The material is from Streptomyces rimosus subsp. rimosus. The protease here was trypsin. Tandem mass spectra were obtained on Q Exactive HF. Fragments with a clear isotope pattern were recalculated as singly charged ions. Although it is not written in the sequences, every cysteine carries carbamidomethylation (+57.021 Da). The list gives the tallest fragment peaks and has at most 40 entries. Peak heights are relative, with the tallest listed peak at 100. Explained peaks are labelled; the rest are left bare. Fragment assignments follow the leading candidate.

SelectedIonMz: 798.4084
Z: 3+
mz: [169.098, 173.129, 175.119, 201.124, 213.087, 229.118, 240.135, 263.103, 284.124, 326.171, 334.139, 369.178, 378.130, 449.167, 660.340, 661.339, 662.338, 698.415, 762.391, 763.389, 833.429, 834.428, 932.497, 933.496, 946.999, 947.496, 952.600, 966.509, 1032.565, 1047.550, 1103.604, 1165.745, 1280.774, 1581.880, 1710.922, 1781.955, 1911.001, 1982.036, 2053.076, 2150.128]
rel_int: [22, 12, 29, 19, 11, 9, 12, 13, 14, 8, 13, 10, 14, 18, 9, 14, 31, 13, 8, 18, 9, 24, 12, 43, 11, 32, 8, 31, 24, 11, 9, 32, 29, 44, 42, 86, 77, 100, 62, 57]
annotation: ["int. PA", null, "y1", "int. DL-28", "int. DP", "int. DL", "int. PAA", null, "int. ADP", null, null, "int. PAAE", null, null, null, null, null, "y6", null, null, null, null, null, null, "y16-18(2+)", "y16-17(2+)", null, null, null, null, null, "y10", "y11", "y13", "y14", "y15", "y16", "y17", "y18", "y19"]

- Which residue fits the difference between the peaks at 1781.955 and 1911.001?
  The step is 129.046; glutamate (E) has residue mass 129.043 and matches it.

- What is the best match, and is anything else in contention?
  GADPAAEAEWDDLVVRPVLVDR
P(correct): 99%

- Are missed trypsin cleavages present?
  No site was missed.

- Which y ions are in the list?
  y1, y6, y10, y11, y13, y14, y15, y16, y17, y18 and y19.